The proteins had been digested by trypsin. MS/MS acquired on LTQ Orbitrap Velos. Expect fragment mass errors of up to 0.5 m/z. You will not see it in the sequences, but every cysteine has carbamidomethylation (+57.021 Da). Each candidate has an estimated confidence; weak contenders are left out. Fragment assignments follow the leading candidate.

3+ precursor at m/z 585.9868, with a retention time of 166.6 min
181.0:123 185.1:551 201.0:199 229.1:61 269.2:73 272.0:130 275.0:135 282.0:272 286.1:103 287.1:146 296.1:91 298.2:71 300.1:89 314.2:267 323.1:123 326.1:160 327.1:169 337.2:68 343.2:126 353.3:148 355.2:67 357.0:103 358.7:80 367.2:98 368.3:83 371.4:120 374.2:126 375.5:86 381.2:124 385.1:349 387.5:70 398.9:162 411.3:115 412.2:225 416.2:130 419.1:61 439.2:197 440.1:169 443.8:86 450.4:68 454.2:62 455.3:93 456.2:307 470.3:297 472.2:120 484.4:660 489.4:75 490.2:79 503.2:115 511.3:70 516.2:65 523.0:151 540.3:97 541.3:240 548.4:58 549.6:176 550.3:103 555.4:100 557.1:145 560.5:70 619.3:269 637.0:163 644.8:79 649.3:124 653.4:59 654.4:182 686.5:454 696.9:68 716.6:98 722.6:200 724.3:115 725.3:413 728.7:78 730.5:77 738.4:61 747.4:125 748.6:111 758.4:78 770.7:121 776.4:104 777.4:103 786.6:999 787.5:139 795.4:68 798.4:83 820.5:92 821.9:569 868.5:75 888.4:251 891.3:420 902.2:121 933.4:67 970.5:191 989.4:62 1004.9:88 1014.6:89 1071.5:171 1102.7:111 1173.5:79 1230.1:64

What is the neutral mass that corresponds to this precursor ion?
Take the m/z, subtract 1.00728, multiply what remains by 3, and you get 1754.939 Da.

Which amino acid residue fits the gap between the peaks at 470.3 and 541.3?
The step is 71.0; alanine (A) has residue mass 71.0 and matches it.

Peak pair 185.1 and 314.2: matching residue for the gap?
Spacing 129.1 -> glutamate (E), residue mass 129.0.

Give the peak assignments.
y4 = 470.3 | y5 = 541.3 | y6 = 654.4 | y7 = 725.3 | y8 = 888.4 | y11 = 1173.5 | y12^2+ = 637.0 | y13^2+ = 686.5 | y15^2+ = 786.6 | y16^2+ = 821.9 | b2 = 185.1 | b3 = 314.2 | b5 = 484.4 | b9 = 868.5 | b10^2+ = 516.2 | b11 = 1102.7 | y9-NH3 = 970.5 | b3-H2O = 296.1 | b4-H2O = 367.2 | a3 = 286.1 | a6 = 555.4 | b8^2+ or b4 = 385.1

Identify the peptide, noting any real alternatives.
LAEAVVDAVYAIAEHGK [99%]

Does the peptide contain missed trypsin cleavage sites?
None.

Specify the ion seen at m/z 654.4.
m/z 654.4: y6, the last 6 residues (IAEHGK), charge 1+.